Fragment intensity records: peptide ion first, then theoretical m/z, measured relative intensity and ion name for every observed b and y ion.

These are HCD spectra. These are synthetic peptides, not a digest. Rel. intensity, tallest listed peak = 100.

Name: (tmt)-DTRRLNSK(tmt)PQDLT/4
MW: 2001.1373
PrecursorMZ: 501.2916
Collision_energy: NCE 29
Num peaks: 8
120.066 3 y1
345.197 47 b1
477.293 5 b8^3
519.641 2 y11^3
552.330 2 b10^3
553.323 100 y12^3
590.672 13 b11^3
628.367 7 b12^3

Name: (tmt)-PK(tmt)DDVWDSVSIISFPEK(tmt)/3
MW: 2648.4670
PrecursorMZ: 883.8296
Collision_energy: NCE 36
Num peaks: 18
301.689 8 y3^2
375.223 1 y4^2
376.276 43 y1
505.318 7 y2
602.371 83 y3
701.374 100 b8^2
749.440 19 y4
750.909 26 b9^2
794.425 46 b10^2
836.472 31 y5
850.967 8 b11^2
907.509 4 b12^2
949.556 14 y6
951.025 2 b13^2
1062.640 3 y7
1149.672 6 y8
1248.740 4 y9
1401.741 3 b8

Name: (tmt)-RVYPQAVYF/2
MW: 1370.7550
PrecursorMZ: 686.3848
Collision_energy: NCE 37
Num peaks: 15
166.086 9 y1
329.150 23 y2
373.232 10 b4^2
386.271 8 b1
437.261 100 b5^2
472.779 91 b6^2
485.340 4 b2
522.314 34 b7^2
603.845 5 b8^2
648.403 10 b3
745.456 3 b4
873.514 26 b5
944.552 58 b6
1043.620 20 b7
1206.683 1 b8

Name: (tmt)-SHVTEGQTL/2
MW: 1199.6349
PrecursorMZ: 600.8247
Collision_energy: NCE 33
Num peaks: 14
132.102 7 y1
233.150 40 y2
317.202 4 b1
327.692 17 b4^2
392.214 32 b5^2
420.724 42 b6^2
454.261 31 b2
484.754 100 b7^2
535.277 31 b8^2
553.330 50 b3
654.377 26 b4
783.420 28 b5
840.441 31 b6
968.500 33 b7

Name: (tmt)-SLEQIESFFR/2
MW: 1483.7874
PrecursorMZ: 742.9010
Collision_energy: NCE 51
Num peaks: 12
175.119 91 y1
317.202 93 b1
322.187 12 y2
430.286 58 b2
469.256 6 y3
556.288 13 y4
559.329 100 b3
685.330 3 y5
687.387 66 b4
798.414 1 y6
800.472 7 b5
929.514 4 b6

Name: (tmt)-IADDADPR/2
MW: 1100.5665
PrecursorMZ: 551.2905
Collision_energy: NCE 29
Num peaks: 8
175.119 3 y1
272.172 100 y2
343.254 3 b1
458.236 1 y4
529.318 4 b3
644.345 5 b4
715.382 1 b5
830.409 85 b6

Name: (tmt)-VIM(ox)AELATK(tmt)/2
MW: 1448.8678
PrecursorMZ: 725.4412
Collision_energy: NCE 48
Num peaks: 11
329.239 100 b1
376.276 39 y1
442.323 35 b2
477.323 29 y2
548.361 21 y3
589.358 3 b3
660.395 2 b4
661.445 11 y4
789.438 3 b5
790.487 4 y5
861.524 5 y6